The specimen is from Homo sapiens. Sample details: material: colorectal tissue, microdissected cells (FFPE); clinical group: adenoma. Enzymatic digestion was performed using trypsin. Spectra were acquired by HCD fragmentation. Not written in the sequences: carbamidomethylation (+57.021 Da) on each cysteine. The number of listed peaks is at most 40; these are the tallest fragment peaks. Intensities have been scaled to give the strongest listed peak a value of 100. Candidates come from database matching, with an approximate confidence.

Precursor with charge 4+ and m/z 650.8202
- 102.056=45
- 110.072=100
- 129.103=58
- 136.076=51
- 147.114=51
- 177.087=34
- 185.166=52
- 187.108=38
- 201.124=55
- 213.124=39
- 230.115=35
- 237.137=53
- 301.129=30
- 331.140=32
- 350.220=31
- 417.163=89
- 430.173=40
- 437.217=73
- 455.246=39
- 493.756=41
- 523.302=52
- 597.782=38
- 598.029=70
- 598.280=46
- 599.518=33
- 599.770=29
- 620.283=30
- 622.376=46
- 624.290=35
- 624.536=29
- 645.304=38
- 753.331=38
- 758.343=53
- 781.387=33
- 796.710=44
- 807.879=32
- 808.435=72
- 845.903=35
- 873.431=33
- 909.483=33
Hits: {"VLHEAEGHIVTCETN(+0.98)TGEVYRGK": "90%"}
Molecular formula: C110H174N32O39S
Monoisotopic mass: 2599.2337 Da
Precursor error: +6.9 ppm
Share of listed intensity explained: 64%
Bond coverage: 10 of 22
Source protein: Small nuclear ribonucleoprotein Sm D3 (SNRPD3, P62318)
Neutral mass: 2599.252 Da
Order not shown by the fragments: V1-L2, E4-H8, T11-N15, G17-E18, Y20-G22
Annotated peaks: 102.056 immonium E | 110.072 immonium H | 129.103 y1-H2O | 136.076 immonium Y | 147.114 y1 | 185.166 a2 | 187.108 y2-NH3 | 201.124 int VT | 350.220 b3 | 437.217 b8++ | 455.246 y8++ | 493.756 b9++ | 523.302 y4 | 597.782 y21++++ | 598.029 y21++++ isotope | 598.280 b16+++ | 622.376 y5 | 758.343 y13++ | 796.710 y21+++ | 807.879 y14++ | 808.435 y7 | 873.431 b8 | 909.483 y8